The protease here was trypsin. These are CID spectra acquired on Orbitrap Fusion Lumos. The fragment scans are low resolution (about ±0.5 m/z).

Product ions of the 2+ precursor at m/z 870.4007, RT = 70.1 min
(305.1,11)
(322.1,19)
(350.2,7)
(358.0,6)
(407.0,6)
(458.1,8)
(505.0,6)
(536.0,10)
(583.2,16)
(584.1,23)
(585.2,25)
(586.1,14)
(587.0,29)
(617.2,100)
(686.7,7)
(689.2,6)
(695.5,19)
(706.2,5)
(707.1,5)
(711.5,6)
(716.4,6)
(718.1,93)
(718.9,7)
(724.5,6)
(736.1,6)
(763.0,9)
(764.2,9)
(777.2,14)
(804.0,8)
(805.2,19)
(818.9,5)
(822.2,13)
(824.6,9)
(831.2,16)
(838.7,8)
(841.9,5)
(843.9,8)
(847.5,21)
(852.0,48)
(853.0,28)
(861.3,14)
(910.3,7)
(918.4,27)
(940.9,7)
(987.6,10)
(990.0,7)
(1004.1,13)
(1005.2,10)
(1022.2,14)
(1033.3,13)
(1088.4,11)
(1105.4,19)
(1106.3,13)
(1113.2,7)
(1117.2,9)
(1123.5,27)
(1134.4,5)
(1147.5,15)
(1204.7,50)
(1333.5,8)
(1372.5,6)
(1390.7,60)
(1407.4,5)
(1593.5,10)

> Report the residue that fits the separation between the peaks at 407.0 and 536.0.
The gap amounts to 129.0; the matching residue is glutamate (E) at residue mass 129.0.

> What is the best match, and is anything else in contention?
WYGEGNDSITPEMIK
How sure: secure
Other contenders: none found

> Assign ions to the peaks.
322.1 a2; 350.2 b2; 407.0 b3; 536.0 b4; 617.2 y5; 686.7 y13-H2O 2+; 689.2 b6-H2O; 718.1 y6; 718.9 y6 M+1; 777.2 y14 2+; 805.2 b7-NH3; 822.2 b7; 831.2 y7; 861.3 p-H2O 2+; 918.4 y8; 1022.2 b9; 1033.3 y9; 1105.4 b10-H2O; 1123.5 b10; 1147.5 y10; 1204.7 y11; 1333.5 y12; 1372.5 y13-H2O; 1390.7 y13; 1593.5 b14

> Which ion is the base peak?
m/z 617.2 = y5; the last 5 residues (PEMIK), charge 1+.